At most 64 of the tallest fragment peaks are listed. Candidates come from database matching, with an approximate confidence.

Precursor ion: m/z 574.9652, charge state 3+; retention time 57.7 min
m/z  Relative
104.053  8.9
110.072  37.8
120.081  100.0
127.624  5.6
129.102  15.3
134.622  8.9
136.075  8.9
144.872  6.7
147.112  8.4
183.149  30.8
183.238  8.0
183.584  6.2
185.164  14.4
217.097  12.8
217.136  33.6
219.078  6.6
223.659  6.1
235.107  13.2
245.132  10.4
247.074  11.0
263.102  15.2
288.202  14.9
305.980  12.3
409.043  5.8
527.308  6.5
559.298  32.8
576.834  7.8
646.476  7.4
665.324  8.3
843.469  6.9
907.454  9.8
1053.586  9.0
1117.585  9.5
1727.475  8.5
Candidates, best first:
* FDMIVPILEKM(ox)QDK	90%
PTMs: oxidation on M11 | Monoisotopic mass: 1721.8732 Da | Share of listed intensity explained: 57% | Backbone bonds with an ion: 5 of 13 | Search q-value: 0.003 | Species: Homo sapiens
Annotation: 147.11 (y1), 665.32 (y5), 907.45 (y7), 1117.59 (y9), 559.30 (y9(2+)), 263.10 (b2), 129.10 (y1-H2O), 1053.59 (y9-CH4SO), 235.11 (a2), 217.14 (internal MI-CO), 219.08 (internal DM-CO), 245.13 (internal MI), 247.07 (internal DM), 104.05 (M immonium), 120.08 (F immonium)

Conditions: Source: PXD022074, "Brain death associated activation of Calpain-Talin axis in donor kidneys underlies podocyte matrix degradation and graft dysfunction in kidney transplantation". Source organism: Homo sapiens. The sample: run type: fraction series; material: kidney cortex biopsy, pooled; fraction: gel slice 13. The proteins underwent trypsin digestion. Instrument: Q Exactive HF.